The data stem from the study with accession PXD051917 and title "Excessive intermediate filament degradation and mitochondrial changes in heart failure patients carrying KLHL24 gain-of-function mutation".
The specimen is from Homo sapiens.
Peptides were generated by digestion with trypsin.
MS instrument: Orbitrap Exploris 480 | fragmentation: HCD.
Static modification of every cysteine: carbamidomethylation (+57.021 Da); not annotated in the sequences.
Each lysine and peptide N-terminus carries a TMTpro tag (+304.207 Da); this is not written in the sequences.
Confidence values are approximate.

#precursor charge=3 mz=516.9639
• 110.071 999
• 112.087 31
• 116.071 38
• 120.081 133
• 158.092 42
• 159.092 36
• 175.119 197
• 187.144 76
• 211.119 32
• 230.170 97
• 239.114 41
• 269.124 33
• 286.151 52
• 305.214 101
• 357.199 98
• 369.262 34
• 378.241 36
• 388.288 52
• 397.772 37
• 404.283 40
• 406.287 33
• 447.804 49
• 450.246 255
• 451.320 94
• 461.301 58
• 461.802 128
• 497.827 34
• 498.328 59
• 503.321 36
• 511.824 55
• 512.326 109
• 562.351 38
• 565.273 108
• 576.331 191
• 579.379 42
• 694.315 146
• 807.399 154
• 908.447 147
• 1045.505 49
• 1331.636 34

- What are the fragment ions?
  - y1, 451.320
- y2, 579.379
- b3, 576.331
- b4(2+), 357.199
- y2-NH3, 562.351
- immonium H, 110.071
- immonium W, 159.092
- whole tag, 305.214

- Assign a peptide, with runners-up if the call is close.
  1. AAEHAWQK (high, 98%)
Likely co-fragmented peptide: KGQTHTLEDFQR, 4+, precursor 517.79. Ions: y1 175.119, y3 450.246, y4 565.273, y5 694.315, y6 807.399, y7 908.447, y8 1045.505, y11 1331.636